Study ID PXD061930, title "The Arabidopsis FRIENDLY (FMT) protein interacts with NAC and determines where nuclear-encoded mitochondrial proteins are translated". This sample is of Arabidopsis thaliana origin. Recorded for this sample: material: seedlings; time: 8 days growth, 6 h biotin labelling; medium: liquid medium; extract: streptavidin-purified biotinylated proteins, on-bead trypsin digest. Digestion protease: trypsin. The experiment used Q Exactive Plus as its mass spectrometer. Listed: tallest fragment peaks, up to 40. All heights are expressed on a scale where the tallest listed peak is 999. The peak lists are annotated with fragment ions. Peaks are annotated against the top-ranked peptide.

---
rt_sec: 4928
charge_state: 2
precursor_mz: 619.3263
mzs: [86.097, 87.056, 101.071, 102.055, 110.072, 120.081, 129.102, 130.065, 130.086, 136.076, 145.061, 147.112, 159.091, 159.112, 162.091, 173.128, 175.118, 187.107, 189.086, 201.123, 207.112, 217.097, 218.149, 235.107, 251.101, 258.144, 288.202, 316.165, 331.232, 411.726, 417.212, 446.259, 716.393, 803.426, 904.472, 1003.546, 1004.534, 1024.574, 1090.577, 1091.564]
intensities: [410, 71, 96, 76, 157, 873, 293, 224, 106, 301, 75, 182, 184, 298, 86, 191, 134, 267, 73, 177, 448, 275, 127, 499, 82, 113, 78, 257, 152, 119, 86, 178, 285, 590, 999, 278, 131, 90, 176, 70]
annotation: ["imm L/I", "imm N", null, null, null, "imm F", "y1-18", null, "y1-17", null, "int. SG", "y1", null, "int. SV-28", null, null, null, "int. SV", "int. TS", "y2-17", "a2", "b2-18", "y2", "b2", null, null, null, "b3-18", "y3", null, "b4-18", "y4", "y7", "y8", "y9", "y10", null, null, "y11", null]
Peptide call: FSVTSGNVDLAK (confidence 0.99)
Modified residues: none; Explained intensity: 77%; Backbone bonds with an ion: 9 of 11; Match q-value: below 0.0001; Precursor neutral mass: 1236.638 Da; Residues whose order the peaks leave open: G6-V8